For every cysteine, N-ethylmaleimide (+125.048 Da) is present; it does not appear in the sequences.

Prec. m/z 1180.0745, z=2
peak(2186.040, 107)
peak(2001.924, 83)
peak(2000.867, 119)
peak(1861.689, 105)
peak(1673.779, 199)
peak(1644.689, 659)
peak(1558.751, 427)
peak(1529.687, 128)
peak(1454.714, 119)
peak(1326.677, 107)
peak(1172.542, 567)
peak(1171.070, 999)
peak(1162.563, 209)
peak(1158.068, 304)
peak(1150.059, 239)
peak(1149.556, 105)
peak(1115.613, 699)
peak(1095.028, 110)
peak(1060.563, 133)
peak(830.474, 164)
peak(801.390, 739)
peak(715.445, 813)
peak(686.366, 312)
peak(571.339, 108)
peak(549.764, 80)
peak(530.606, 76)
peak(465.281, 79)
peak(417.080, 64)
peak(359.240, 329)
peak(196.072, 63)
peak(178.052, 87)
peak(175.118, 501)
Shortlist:
  LGLMRDDTMHETEDVKEAIR (99%)
PTMs: none
Calculated mass: 2358.1308 Da
Species: Rattus norvegicus
Order taken from the database: L1-G2, L3-R5, T8-E11, T12-E13, V15-E17, A18-I19
Identified fragments: 175.118 (y1), 359.240 (y3), 715.445 (y6), 830.474 (y7), 1060.563 (y9), 1558.751 (y13), 1673.779 (y14), 1095.028 (y18^2), 571.339 (b5), 686.366 (b6), 801.390 (b7), 1644.689 (b14), 1171.070 (p-18^2)

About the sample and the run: The biological source of the sample is Rattus norvegicus. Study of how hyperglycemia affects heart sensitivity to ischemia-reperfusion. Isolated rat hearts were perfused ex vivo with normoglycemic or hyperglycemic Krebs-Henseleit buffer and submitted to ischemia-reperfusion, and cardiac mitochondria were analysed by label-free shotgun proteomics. Recorded for this sample: material: cardiac mitochondria; treatment: ex vivo ischemia-reperfusion; medium: hyperglycemic Krebs-Henseleit buffer. Peptides were produced with trypsin as the protease. Instrument used: Q Exactive HF.